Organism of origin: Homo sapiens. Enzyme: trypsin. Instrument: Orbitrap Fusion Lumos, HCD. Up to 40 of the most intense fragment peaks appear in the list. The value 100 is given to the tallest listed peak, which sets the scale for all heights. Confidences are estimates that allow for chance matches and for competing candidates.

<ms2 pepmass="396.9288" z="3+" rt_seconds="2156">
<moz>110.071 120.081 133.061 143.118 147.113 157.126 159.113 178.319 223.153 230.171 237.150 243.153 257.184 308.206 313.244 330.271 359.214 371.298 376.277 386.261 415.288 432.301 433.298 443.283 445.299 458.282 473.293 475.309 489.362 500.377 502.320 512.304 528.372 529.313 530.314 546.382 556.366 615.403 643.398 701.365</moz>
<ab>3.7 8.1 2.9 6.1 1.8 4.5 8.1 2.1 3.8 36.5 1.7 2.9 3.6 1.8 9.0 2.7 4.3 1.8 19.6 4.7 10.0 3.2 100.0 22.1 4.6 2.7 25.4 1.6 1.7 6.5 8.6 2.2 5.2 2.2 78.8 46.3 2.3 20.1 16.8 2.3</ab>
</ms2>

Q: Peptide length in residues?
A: Number of residues: 7.

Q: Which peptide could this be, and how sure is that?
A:
* DK(tmt)GLLGK(tmt): 98%

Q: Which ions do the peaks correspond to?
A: y2 (433.298) | b3 (530.314) | y3 (546.382) | tag ion (230.171) | b2 (473.293) | a4 (615.403) | y1 (376.277) | b4 (643.398) | y2-H2O (415.288) | a3 (502.320) | y3-H2O (528.372) | a2 (445.299) | b3-H2O (512.304) | b2²⁺ (237.150)

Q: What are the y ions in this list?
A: y1, y2 and y3.